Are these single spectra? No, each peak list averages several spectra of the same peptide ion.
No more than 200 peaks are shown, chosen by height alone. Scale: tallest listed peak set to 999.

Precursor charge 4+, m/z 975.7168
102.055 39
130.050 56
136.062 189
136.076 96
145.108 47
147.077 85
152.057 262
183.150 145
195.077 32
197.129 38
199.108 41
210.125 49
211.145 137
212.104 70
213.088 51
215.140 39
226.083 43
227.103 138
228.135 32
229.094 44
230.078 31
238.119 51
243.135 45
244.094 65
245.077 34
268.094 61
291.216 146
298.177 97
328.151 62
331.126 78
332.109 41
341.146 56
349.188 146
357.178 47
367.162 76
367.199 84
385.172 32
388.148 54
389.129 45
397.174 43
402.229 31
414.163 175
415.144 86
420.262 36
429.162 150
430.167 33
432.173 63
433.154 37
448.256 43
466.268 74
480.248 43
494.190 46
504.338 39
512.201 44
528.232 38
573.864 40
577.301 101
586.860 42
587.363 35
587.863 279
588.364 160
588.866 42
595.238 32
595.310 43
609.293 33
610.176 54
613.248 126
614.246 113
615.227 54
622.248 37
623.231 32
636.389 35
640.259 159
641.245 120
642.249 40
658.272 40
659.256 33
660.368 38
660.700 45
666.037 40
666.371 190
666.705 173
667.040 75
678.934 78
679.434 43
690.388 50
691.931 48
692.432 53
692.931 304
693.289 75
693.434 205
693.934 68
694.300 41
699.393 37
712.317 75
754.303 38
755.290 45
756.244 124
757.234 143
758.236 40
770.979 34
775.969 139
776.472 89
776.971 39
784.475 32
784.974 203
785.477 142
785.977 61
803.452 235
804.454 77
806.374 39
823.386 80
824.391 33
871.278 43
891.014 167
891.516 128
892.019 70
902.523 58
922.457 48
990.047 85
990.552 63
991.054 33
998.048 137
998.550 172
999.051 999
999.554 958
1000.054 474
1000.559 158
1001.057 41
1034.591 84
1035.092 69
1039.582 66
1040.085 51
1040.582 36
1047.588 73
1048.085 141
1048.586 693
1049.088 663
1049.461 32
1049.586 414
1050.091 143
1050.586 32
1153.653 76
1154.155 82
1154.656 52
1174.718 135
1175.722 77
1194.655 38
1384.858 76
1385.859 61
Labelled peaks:
147.077  y1
756.244  y6
504.338  b2
803.452  b5
402.229  b5^2+
902.523  b6
1174.718  b7
587.863  b7^2+
636.389  b8^2+
1384.858  b9
692.931  b9^2+
784.974  b11^2+
891.014  b13^2+
999.051  b15^2+
666.371  b15^3+
1048.586  b16^2+
699.393  b16^3+
1153.653  b18^2+
130.050  y1-NH3
244.094  y2-H2O
245.077  y2-NH3
331.126  y3-H3PO4
432.173  y4-H3PO4
658.272  y6-H3PO4
775.969  b11-H2O^2+
990.047  b15-H2O^2+
1039.582  b16-H2O^2+
183.150  internal PL-CO
197.129  internal VP
199.108  internal PE-CO
211.145  internal PL
212.104  internal NP
213.088  internal PD
215.140  internal EI-CO
227.103  internal PE
243.135  internal EI
298.177  internal LPS
328.151  internal PET
332.109  internal DTD
341.146  internal ENP
357.178  internal IEN
397.174  internal PSPD
429.162  internal PDTD
528.232  internal PDTDV
610.176  internal PETS(+79.97)D
613.248  internal PSPDTD
693.289  internal PLSS(+79.97)VE
102.055  imm. E
145.108  intact tag
430.167  internal PDTD M+1
588.364  b7^2+ M+1
588.866  b7^2+ M+2
666.705  b15^3+ M+1
667.040  b15^3+ M+2
693.434  b9^2+ M+1
693.934  b9^2+ M+2
694.300  internal PLSS(+79.97)VE M+1
776.472  b11-H2O^2+ M+1
776.971  b11-H2O^2+ M+2
785.477  b11^2+ M+1
785.977  b11^2+ M+2
804.454  b5 M+1
891.516  b13^2+ M+1
892.019  b13^2+ M+2
990.552  b15-H2O^2+ M+1
991.054  b15-H2O^2+ M+2
999.554  b15^2+ M+1
1000.054  b15^2+ M+2
1000.559  b15^2+ M+3
1040.085  b16-H2O^2+ M+1
1040.582  b16-H2O^2+ M+2
1049.088  b16^2+ M+1
1049.586  b16^2+ M+2
1050.091  b16^2+ M+3
1154.155  b18^2+ M+1
1154.656  b18^2+ M+2
1175.722  b7 M+1
1385.859  b9 M+1
Peptide: (+144.10)-K(+144.10)SPSDVK(+144.10)PLPSPDTDVPLSS(+79.97)VEIENPETS(+79.97)DQ (confidence 0.35); else (+144.10)-K(+144.10)SPSDVK(+144.10)PLPSPDTDVPLS(+79.97)SVEIENPETS(+79.97)DQ (confidence 0.30); else (+144.10)-K(+144.10)SPSDVK(+144.10)PLPSPDTDVPLSS(+79.97)VEIENPET(+79.97)SDQ (confidence 0.15); else (+144.10)-K(+144.10)SPSDVK(+144.10)PLPSPDTDVPLS(+79.97)SVEIENPET(+79.97)SDQ (confidence 0.15)

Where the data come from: Taxon: Plasmodium falciparum. The data were collected using HCD fragmentation.